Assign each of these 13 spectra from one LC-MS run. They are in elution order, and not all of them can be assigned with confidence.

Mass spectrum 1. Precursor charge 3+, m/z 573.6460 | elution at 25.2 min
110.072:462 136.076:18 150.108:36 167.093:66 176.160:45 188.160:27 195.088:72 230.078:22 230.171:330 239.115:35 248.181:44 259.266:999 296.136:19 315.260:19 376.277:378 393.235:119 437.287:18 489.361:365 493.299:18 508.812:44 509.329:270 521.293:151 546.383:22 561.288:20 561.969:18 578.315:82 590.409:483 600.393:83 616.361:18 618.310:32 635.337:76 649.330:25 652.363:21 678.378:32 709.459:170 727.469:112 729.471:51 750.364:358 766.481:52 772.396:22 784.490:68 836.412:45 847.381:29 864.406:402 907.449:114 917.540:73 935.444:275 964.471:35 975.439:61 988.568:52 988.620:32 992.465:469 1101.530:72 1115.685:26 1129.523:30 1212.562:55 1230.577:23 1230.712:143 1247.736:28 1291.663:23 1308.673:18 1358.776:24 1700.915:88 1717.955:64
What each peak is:
| m/z | ion |
|---|---|
| 110.072 | Imm-H |
| 136.076 | Imm-Y |
| 167.093 | internal-GH-28 |
| 195.088 | internal-GH |
| 230.078 | internal-N[+0.9840]N |
| 230.171 | whole tag |
| 239.115 | internal-HT |
| 296.136 | internal-GHT |
| 376.277 | y1 |
| 393.235 | b1 |
| 489.361 | y2 |
| 493.299 | a2 |
| 521.293 | b2 |
| 561.288 | b3-17 |
| 578.315 | b3 |
| 590.409 | y3 |
| 618.310 | b4-17 |
| 635.337 | b4 |
| 709.459 | y4-18 |
| 727.469 | y4 |
| 750.364 | b5 |
| 766.481 | y5-18 |
| 784.490 | y5 |
| 836.412 | a6 |
| 847.381 | b6-17 |
| 864.406 | b6 |
| 907.449 | a7 |
| 935.444 | b7 |
| 964.471 | a8 |
| 975.439 | b8-17 |
| 992.465 | b8 |
| 1101.530 | a9 |
| 1129.523 | b9 |
| 1212.562 | b10-18 |
| 1230.577 | b10 |
Putative peptide: [+229.1629]-YQGGN[+0.9840]NAGHTIK[+229.1629] (highly likely)
Molecular formula: C69[13C]8H121N19[15N]2O23
Organism: Bacillus subtilis
Precursor neutral mass: 1717.916 Da

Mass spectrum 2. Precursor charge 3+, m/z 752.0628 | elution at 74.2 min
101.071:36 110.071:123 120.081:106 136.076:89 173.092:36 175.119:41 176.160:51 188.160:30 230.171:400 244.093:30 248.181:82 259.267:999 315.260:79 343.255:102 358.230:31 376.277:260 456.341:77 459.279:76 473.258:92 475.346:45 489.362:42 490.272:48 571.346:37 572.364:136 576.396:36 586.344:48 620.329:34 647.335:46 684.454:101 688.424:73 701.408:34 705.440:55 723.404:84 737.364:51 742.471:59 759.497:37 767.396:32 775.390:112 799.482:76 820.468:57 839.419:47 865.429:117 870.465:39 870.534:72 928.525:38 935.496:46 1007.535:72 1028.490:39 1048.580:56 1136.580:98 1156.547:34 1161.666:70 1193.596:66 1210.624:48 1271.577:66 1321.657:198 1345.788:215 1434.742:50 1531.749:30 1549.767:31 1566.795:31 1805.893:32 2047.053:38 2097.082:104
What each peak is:
| m/z | ion |
|---|---|
| 101.071 | Imm-Q |
| 120.081 | Imm-F |
| 136.076 | Imm-Y |
| 175.119 | y1 |
| 230.171 | whole tag |
| 358.230 | b1 |
| 459.279 | b2 |
| 572.364 | b3 |
| 737.364 | y6 |
| 742.471 | b5 |
| 865.429 | y7 |
| 870.534 | b6 |
| 1028.490 | y8 |
| 1156.547 | y10 |
| 1271.577 | y11 |
Putative peptide: [+229.1629]-QTLLGQIN[+0.9840]GAYQSEQFAR (highly likely)
Molecular formula: C96[13C]4H157N26[15N]O32
Organism: Bacillus subtilis
Precursor neutral mass: 2253.167 Da

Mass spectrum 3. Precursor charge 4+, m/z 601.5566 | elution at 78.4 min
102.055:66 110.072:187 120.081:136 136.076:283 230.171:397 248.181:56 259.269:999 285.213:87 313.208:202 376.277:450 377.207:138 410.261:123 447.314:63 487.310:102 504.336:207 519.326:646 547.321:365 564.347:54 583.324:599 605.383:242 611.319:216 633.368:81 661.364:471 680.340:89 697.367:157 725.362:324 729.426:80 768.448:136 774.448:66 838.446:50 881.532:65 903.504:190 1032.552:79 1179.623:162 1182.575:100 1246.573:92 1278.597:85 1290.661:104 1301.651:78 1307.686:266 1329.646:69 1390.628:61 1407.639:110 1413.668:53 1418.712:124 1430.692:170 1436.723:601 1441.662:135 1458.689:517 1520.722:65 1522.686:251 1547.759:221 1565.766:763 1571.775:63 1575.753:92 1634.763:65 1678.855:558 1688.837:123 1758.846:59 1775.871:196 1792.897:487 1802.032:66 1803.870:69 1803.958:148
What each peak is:
| m/z | ion |
|---|---|
| 102.055 | Imm-E |
| 110.072 | Imm-H |
| 120.081 | Imm-F |
| 136.076 | Imm-Y |
| 230.171 | whole tag |
| 376.277 | y1 |
| 377.207 | b1 |
| 410.261 | b2-64 |
| 487.310 | y2-17 |
| 504.336 | y2 |
| 547.321 | b3-64 |
| 583.324 | a3 |
| 605.383 | y3 |
| 611.319 | b3 |
| 661.364 | b4-64 |
| 697.367 | a4 |
| 725.362 | b4 |
| 768.448 | y4 |
| 774.448 | b5-64 |
| 838.446 | b5 |
| 881.532 | y5 |
| 1032.552 | y6 |
| 1179.623 | y7 |
| 1290.661 | y8-17 |
| 1307.686 | y8 |
| 1418.712 | y9-18 |
| 1436.723 | y9 |
| 1458.689 | b10-64 |
| 1522.686 | b10 |
| 1547.759 | y10-18 |
| 1565.766 | y10 |
| 1571.775 | b11-64 |
| 1678.855 | y11 |
| 1775.871 | y12-17 |
| 1792.897 | y12 |
Putative peptide: [+229.1629]-M[+15.9949]PHNLEEQFEIYTQK[+229.1629] with a sodium ion in place of a proton (+21.982 Da); the site is not settled (highly likely)
Organism: Bacillus subtilis
Precursor neutral mass: 2402.197 Da

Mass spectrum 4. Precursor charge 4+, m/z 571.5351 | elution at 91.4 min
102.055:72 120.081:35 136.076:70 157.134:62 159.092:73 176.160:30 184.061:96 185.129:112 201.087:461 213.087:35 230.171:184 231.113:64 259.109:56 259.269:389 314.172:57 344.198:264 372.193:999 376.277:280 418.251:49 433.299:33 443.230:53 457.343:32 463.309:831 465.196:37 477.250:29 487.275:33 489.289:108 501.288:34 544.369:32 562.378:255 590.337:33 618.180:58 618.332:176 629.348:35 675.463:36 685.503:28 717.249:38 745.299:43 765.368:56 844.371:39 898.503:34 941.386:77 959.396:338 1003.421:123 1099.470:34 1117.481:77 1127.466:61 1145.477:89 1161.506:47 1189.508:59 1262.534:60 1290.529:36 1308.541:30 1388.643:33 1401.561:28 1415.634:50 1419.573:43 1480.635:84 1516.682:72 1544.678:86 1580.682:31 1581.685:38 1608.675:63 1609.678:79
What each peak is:
| m/z | ion |
|---|---|
| 102.055 | Imm-E |
| 136.076 | Imm-Y |
| 159.092 | Imm-W |
| 230.171 | whole tag |
| 376.277 | y1 |
| 418.251 | b2 |
| 463.309 | y2 |
| 489.289 | b3 |
| 544.369 | y3-18 |
| 562.378 | y3 |
| 590.337 | a4 |
| 618.332 | b4 |
| 675.463 | y4 |
| 765.368 | b5 |
| 1415.634 | b10-64 |
| 1544.678 | b11-64 |
| 1580.682 | a11 |
| 1581.685 | a11 13C |
| 1608.675 | b11 |
| 1609.678 | b11 13C |
Putative peptide: [+229.1629]-TSAEM[+15.9949]VDWYEELVSK[+229.1629] and a sodium ion in place of a proton (+21.982 Da), position not fixed by the fragments (highly likely)
Organism: Bacillus subtilis
Precursor neutral mass: 2282.111 Da

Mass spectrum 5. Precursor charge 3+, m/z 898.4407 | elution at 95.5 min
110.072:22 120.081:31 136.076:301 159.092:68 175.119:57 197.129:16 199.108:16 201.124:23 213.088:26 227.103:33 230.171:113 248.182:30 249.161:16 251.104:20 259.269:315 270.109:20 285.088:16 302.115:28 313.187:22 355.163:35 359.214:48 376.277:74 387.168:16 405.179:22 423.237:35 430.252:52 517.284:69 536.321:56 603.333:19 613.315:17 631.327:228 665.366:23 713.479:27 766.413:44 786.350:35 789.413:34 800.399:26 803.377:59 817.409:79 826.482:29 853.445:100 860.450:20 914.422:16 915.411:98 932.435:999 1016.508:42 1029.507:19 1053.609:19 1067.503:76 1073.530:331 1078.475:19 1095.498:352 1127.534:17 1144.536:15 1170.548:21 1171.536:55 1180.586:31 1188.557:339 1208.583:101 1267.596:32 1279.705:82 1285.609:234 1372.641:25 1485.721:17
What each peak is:
| m/z | ion |
|---|---|
| 120.081 | Imm-F |
| 136.076 | Imm-Y |
| 159.092 | Imm-W |
| 175.119 | y1 |
| 201.124 | internal-IS |
| 213.088 | internal-PN[+0.9840] |
| 230.171 | whole tag |
| 251.104 | internal-YS |
| 270.109 | internal-PN[+0.9840]G |
| 302.115 | internal-WD |
| 359.214 | b1 |
| 423.237 | y3 |
| 430.252 | b2 |
| 517.284 | b3 |
| 536.321 | y4 |
| 603.333 | a4 |
| 613.315 | b4-18 |
| 631.327 | b4 |
| 665.366 | y5 |
| 766.413 | y6 |
| 789.413 | a5 |
| 817.409 | b5 |
| 853.445 | y7 |
| 914.422 | b6-18 |
| 915.411 | b6-17 |
| 932.435 | b6 |
| 1016.508 | y8 |
| 1067.503 | a7 |
| 1073.530 | y9 |
| 1078.475 | b7-17 |
| 1095.498 | b7 |
| 1170.548 | y10-18 |
| 1171.536 | y10-17 |
| 1180.586 | a8 |
| 1188.557 | y10 |
| 1208.583 | b8 |
| 1267.596 | y11-18 |
| 1285.609 | y11 |
| 1372.641 | y12 |
| 1485.721 | y13 |
Putative peptide: [+229.1629]-EASNWDYLISPN[+0.9840]GYSTEIFTR (almost certain)
Molecular formula: C119[13C]4H178N27[15N]O40
Organism: Bacillus subtilis
Precursor neutral mass: 2692.300 Da

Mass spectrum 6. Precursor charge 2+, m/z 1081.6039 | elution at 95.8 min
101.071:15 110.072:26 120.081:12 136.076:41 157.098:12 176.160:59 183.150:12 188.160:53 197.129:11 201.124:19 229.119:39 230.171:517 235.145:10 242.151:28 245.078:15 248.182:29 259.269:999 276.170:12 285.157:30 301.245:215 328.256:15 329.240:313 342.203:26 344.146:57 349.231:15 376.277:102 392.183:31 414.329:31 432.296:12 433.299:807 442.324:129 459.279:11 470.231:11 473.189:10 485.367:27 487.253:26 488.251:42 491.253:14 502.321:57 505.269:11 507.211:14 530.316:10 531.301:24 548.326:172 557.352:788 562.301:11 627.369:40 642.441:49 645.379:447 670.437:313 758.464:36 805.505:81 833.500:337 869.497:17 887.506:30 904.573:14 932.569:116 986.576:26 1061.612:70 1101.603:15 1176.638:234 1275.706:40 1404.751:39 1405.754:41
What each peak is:
| m/z | ion |
|---|---|
| 136.076 | Imm-Y |
| 201.124 | internal-ID-28 |
| 229.119 | internal-ID |
| 230.171 | whole tag |
| 245.078 | internal-ED |
| 301.245 | a1 |
| 329.240 | b1 |
| 342.203 | internal-IDL |
| 344.146 | internal-VED |
| 376.277 | y1 |
| 392.183 | internal-DLY |
| 414.329 | a2 |
| 433.299 | y2 |
| 442.324 | b2 |
| 473.189 | internal-EDVE |
| 491.253 | internal-DLYV |
| 505.269 | internal-IDLY |
| 507.211 | internal-YVED |
| 530.316 | y3-18 |
| 531.301 | y3-17 |
| 548.326 | y3 |
| 557.352 | b3 |
| 627.369 | y4-18 |
| 642.441 | a4 |
| 645.379 | y4 |
| 670.437 | b4 |
| 758.464 | y5 |
| 805.505 | a5 |
| 833.500 | b5 |
| 869.497 | y6-18 |
| 887.506 | y6 |
| 904.573 | a6 |
| 932.569 | b6 |
| 986.576 | y7 |
| 1061.612 | b7 |
| 1101.603 | y8 |
| 1176.638 | b8 |
| 1275.706 | b9 |
| 1404.751 | b10 |
| 1405.754 | b10 13C |
Putative peptide: [+229.1629]-VIDLYVEDVELPN[+0.9840]GK[+229.1629] (almost certain)
Molecular formula: C93[13C]8H162N18[15N]2O31
Organism: Bacillus subtilis
Precursor neutral mass: 2161.193 Da

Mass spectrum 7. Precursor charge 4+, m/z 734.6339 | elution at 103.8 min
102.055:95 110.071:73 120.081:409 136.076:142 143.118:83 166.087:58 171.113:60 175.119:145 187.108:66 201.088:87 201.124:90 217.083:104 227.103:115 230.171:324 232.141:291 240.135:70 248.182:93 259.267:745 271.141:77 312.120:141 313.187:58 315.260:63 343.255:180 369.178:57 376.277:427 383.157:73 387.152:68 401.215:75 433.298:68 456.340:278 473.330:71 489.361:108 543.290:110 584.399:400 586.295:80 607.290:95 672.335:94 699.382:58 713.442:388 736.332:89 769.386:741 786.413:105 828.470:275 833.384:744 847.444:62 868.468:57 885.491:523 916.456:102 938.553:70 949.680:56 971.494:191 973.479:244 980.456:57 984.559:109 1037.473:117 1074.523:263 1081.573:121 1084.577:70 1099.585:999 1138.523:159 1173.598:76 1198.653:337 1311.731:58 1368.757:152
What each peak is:
| m/z | ion |
|---|---|
| 102.055 | Imm-E |
| 120.081 | Imm-F |
| 143.118 | internal-IG-28 |
| 171.113 | internal-IG |
| 175.119 | y1 |
| 201.124 | internal-IS |
| 217.083 | internal-SE |
| 227.103 | internal-PE |
| 230.171 | whole tag |
| 232.141 | y2 |
| 315.260 | a1 |
| 343.255 | b1 |
| 387.152 | internal-N[+0.9840]GVD |
| 456.340 | b2 |
| 543.290 | y5-64 |
| 584.399 | b3 |
| 607.290 | y5 |
| 672.335 | y6-64 |
| 713.442 | b4 |
| 736.332 | y6 |
| 769.386 | y7-64 |
| 828.470 | b5 |
| 833.384 | y7 |
| 868.468 | b6-17 |
| 885.491 | b6 |
| 916.456 | y8-64 |
| 973.479 | y9-64 |
| 980.456 | y8 |
| 984.559 | b7 |
| 1037.473 | y9 |
| 1074.523 | y10-64 |
| 1081.573 | b8-18 |
| 1099.585 | b8 |
| 1138.523 | y10 |
| 1173.598 | y11-64 |
| 1198.653 | b9 |
| 1311.731 | b10 |
| 1368.757 | b11 |
Putative peptide: [+229.1629]-LLQEN[+0.9840]GVDVIGISEVTGFPEIM[+15.9949]DGR at M+1 (highly likely)
Molecular formula: C125[13C]4H209N30[15N]O44S
Organism: Bacillus subtilis
Precursor neutral mass: 2934.506 Da (M+1 peak)

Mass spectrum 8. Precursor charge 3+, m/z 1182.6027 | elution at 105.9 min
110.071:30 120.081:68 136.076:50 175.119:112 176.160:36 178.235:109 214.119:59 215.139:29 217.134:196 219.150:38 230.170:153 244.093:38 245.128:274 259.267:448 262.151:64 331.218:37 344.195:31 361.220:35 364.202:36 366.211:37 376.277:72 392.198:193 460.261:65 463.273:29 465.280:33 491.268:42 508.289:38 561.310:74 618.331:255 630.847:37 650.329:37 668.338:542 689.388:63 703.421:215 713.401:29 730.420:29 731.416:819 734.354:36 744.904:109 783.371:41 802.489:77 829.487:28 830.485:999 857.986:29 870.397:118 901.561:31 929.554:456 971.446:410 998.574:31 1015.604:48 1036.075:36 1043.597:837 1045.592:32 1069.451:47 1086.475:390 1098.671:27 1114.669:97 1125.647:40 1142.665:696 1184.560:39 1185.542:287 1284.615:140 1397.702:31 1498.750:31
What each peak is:
| m/z | ion |
|---|---|
| 120.081 | Imm-F |
| 136.076 | Imm-Y |
| 175.119 | y1 |
| 214.119 | internal-VN |
| 215.139 | internal-TL |
| 230.170 | whole tag |
| 244.093 | internal-NE |
| 245.128 | y2-17 |
| 262.151 | y2 |
| 331.218 | b1 |
| 344.195 | y3-17 |
| 361.220 | y3 |
| 392.198 | internal-PFF |
| 460.261 | b2 |
| 491.268 | internal-VPFF |
| 561.310 | b3 |
| 618.331 | b4 |
| 650.329 | y6-18 |
| 668.338 | y6 |
| 703.421 | a5 |
| 713.401 | b5-18 |
| 731.416 | b5 |
| 734.354 | internal-PFFVNE |
| 783.371 | y7 |
| 802.489 | a6 |
| 830.485 | b6 |
| 870.397 | y8 |
| 901.561 | a7 |
| 929.554 | b7 |
| 971.446 | y9 |
| 1015.604 | a8 |
| 1043.597 | b8 |
| 1069.451 | y10-17 |
| 1086.475 | y10 |
| 1114.669 | a9 |
| 1125.647 | b9-17 |
| 1142.665 | b9 |
| 1185.542 | y11 |
| 1284.615 | y12 |
| 1397.702 | y13 |
| 1498.750 | y14 |
Putative peptide: [+229.1629]-TETGLVVNVPFFVNEGDTLVVN[+0.9840]TSDGSYVSR (almost certain)
Molecular formula: C154[13C]4H246N37[15N]O54
Organism: Bacillus subtilis
Precursor neutral mass: 3544.786 Da

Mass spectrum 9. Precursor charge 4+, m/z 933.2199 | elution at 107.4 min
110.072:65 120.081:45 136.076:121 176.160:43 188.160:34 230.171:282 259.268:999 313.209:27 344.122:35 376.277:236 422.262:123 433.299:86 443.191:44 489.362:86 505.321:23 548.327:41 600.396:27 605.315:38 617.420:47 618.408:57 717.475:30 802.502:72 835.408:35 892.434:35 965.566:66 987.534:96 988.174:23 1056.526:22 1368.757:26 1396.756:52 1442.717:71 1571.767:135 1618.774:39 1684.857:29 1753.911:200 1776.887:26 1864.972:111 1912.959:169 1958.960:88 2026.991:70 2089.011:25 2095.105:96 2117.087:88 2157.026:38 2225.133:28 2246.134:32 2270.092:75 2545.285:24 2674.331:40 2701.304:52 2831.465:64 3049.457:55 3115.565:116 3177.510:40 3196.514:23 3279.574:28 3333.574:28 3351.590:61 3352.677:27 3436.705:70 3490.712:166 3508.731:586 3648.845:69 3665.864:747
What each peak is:
| m/z | ion |
|---|---|
| 120.081 | Imm-F |
| 136.076 | Imm-Y |
| 230.171 | whole tag |
| 376.277 | y1 |
| 489.362 | y2 |
| 600.396 | y3-17 |
| 605.315 | b3-64 |
| 617.420 | y3 |
| 802.502 | y5 |
| 835.408 | b5-64 |
| 892.434 | b6-64 |
| 965.566 | y6 |
| 1396.756 | b8-64 |
| 1442.717 | y9 |
| 1571.767 | y10 |
| 1753.911 | b11-64 |
| 1912.959 | y13 |
| 2095.105 | b14-64 |
| 2157.026 | y15 |
| 2701.304 | b18-64 |
| 2831.465 | y19 |
| 3049.457 | b21-64 |
| 3177.510 | b22-64 |
Putative peptide: [+229.1629]-M[+15.9949]YETEGFK[+229.1629]LEDILDEYYEYGQQIK[+229.1629] plus a sodium ion in place of a proton (+21.982 Da), site not determined (about even)
Precursor neutral mass: 3728.850 Da

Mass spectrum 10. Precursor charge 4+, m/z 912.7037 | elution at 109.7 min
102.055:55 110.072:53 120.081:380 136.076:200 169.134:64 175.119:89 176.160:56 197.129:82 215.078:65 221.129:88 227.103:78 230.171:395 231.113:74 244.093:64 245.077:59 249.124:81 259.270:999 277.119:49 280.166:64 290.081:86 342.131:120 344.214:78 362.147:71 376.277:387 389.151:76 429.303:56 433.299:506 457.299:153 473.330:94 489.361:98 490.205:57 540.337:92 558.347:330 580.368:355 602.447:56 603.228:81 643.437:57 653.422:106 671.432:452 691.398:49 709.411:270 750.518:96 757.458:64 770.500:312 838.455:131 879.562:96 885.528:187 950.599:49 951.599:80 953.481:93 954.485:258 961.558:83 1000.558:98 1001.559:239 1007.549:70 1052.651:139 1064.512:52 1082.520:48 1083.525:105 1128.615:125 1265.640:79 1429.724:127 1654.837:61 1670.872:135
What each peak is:
| m/z | ion |
|---|---|
| 102.055 | Imm-E |
| 120.081 | Imm-F |
| 221.129 | internal-FT-28 |
| 230.171 | whole tag |
| 231.113 | internal-FT-18 |
| 244.093 | internal-DQ |
| 245.077 | internal-EN[+0.9840] |
| 249.124 | internal-FT |
| 277.119 | internal-FE |
| 290.081 | internal-C[+57.0215]E |
| 344.214 | b1 |
| 376.277 | y1 |
| 389.151 | internal-C[+57.0215]EV |
| 429.303 | a2 |
| 433.299 | y2 |
| 457.299 | b2 |
| 540.337 | b3-18 |
| 558.347 | b3 |
| 580.368 | y3 |
| 643.437 | a4 |
| 653.422 | b4-18 |
| 671.432 | b4 |
| 691.398 | y4-18 |
| 709.411 | y4 |
| 770.500 | b5 |
| 838.455 | y5 |
| 885.528 | b6 |
| 953.481 | y6 |
| 1000.558 | b7 |
| 1064.512 | y7-18 |
| 1082.520 | y7 |
| 1128.615 | b8 |
Putative peptide: [+229.1629]-NITIVDDQGNEQLC[+57.0215]EVLFTFEN[+0.9840]EEFGK[+229.1629] (almost certain)
Molecular formula: C155[13C]8H249N35[15N]2O55S
Organism: Bacillus subtilis
Precursor neutral mass: 3646.786 Da

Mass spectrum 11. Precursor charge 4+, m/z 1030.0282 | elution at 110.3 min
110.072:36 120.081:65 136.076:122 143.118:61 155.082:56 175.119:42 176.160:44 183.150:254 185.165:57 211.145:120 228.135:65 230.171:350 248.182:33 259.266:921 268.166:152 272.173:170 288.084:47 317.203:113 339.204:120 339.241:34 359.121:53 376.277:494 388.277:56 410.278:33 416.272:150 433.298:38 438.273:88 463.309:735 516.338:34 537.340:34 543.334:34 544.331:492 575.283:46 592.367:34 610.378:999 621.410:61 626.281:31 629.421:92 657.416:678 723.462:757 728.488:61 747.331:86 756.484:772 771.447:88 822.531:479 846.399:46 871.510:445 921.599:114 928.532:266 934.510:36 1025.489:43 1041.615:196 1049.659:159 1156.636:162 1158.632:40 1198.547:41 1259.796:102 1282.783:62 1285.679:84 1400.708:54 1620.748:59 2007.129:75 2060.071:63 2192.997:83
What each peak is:
| m/z | ion |
|---|---|
| 120.081 | Imm-F |
| 136.076 | Imm-Y |
| 155.082 | internal-GP |
| 183.150 | internal-PI-28 |
| 211.145 | internal-PI |
| 228.135 | internal-VQ |
| 230.171 | whole tag |
| 268.166 | internal-GPI |
| 317.203 | b1 |
| 339.204 | internal-PIGA |
| 376.277 | y1 |
| 388.277 | a2 |
| 416.272 | b2 |
| 438.273 | internal-PIGAV |
| 463.309 | y2 |
| 516.338 | a3 |
| 537.340 | internal-PIGAVV |
| 544.331 | b3 |
| 592.367 | y3-18 |
| 610.378 | y3 |
| 629.421 | a4 |
| 657.416 | b4 |
| 723.462 | y4 |
| 728.488 | a5 |
| 756.484 | b5 |
| 822.531 | y5 |
| 921.599 | y6 |
| 1049.659 | y8 |
| 1259.796 | y10 |
| 2007.129 | y18 |
Putative peptide: [+229.1629]-SVQLVNGIDEDM[+15.9949]NSYTVGPIVANGDPIGAVVIFSK[+229.1629] and an aluminium ion in place of three protons (+23.958 Da), position not fixed by the fragments (about even)
Precursor neutral mass: 4116.084 Da

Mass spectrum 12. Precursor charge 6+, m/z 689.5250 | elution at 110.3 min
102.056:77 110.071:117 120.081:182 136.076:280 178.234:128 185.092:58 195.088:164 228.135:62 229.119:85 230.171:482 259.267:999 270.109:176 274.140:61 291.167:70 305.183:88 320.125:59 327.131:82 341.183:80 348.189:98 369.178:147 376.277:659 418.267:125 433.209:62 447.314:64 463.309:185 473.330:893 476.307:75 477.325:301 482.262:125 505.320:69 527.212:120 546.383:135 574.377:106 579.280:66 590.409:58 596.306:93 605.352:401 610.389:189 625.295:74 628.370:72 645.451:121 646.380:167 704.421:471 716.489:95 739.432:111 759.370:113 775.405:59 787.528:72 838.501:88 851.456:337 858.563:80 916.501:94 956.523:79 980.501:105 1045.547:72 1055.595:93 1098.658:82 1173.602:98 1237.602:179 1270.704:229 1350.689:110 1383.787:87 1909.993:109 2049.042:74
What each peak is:
| m/z | ion |
|---|---|
| 102.056 | Imm-E |
| 110.071 | Imm-H |
| 120.081 | Imm-F |
| 136.076 | Imm-Y |
| 228.135 | internal-LN |
| 229.119 | internal-VE |
| 230.171 | whole tag |
| 270.109 | internal-PN[+0.9840]G |
| 320.125 | internal-GDF |
| 327.131 | internal-PGDG |
| 369.178 | internal-PN[+0.9840]GV |
| 376.277 | y1 |
| 433.209 | internal-IGDF |
| 473.330 | y2 |
| 476.307 | b2 |
| 482.262 | internal-PN[+0.9840]GVL |
| 527.212 | internal-PGDGAE |
| 596.306 | internal-PN[+0.9840]GVLN |
| 605.352 | b3 |
| 610.389 | y3 |
| 704.421 | b4 |
| 739.432 | y4 |
| 838.501 | y5 |
| 851.456 | b5 |
| 916.501 | b6-64 |
| 980.501 | b6 |
| 1045.547 | b7-64 |
| 1098.658 | y7 |
| 1173.602 | b9-64 |
| 1237.602 | b9 |
| 1270.704 | y9 |
| 1350.689 | b10 |
| 1383.787 | y10 |
| 1909.993 | y16 |
Putative peptide: [+229.1629]-FVEVM[+15.9949]EEAGLPN[+0.9840]GVLNYIPGDGAEIGDFLVEHPK[+229.1629] at M+1 (about even) or [+229.1629]-FVEVM[+15.9949]EEAGLPNGVLNYIPGDGAEIGDFLVEHPK[+229.1629] at M+2 (less likely) or [+229.1629]-FVEVM[+15.9949]EEAGLPNGVLN[+0.9840]YIPGDGAEIGDFLVEHPK[+229.1629] at M+1 (less likely)
Organism: Bacillus subtilis
Precursor neutral mass: 4131.106 Da (M+1 peak)

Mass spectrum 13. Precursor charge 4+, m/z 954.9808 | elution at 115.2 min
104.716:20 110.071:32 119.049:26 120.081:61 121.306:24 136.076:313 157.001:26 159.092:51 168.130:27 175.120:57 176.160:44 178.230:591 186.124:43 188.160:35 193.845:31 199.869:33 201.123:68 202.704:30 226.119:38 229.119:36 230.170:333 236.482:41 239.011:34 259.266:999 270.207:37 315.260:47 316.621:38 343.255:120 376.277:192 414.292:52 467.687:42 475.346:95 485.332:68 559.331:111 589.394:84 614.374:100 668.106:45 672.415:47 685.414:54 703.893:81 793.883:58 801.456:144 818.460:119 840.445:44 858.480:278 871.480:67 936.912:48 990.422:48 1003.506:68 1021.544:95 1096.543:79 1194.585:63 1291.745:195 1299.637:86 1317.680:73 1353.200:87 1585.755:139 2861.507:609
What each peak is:
| m/z | ion |
|---|---|
| 136.076 | Imm-Y |
| 159.092 | Imm-W |
| 175.120 | y1 |
| 230.170 | whole tag |
| 559.331 | b3 |
| 672.415 | b4 |
| 703.893 | y10^2 |
| 801.456 | b5 |
| 858.480 | b6 |
| 1003.506 | y15^2 |
| 1021.544 | b7 |
| 1096.543 | y16^2 |
| 1194.585 | y18-17^2 |
| 1291.745 | y9 |
| 1299.637 | b9 |
Putative peptide: [+229.1629]-TVEIEGYYDINVWYSYADN[+0.9840]TK[+229.1629]TEVVTER (highly likely)
Molecular formula: C167[13C]8H260N36[15N]2O57
Organism: Bacillus subtilis
Precursor neutral mass: 3815.894 Da

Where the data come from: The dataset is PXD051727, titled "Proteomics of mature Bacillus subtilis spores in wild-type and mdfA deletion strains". Taxon: Bacillus subtilis PY79. Recorded for this sample: strain: PY79; material: mature spores; extract: high pH reversed-phase peptide fraction; fraction: 3. The sample was digested using trypsin. Instrument = Orbitrap Fusion.